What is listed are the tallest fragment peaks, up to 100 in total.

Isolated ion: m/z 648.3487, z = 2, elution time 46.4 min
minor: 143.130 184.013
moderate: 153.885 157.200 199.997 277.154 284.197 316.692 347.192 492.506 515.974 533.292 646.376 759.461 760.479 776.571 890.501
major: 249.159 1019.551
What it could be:
* YLEMLLSVAEK | 99%
PTMs: none; Theoretical neutral mass: 1294.6843 Da; Precursor mass error: -1.1 ppm; Explained intensity: 64%; Cleavages seen: 6 of 10; From protein: Protein disulfide-isomerase 2-3 (PDIL2-3, O48773); Protein positions: 315-325; Precursor neutral mass: 1294.683 Da; Stretches of unproven order: Y1-L2, S7-V8, A9-K11
Identified fragments: 347.19 [y3] | 533.29 [y5] | 646.38 [y6] | 759.46 [y7] | 890.50 [y8] | 1019.55 [y9] | 277.15 [b2] | 249.16 [a2]

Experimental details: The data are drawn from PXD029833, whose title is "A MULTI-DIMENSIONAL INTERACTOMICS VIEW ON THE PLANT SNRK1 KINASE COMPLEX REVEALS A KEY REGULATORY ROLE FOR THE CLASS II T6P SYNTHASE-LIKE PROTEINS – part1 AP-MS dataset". The sample comes from Arabidopsis thaliana. The protein sample was treated with trypsin for digestion.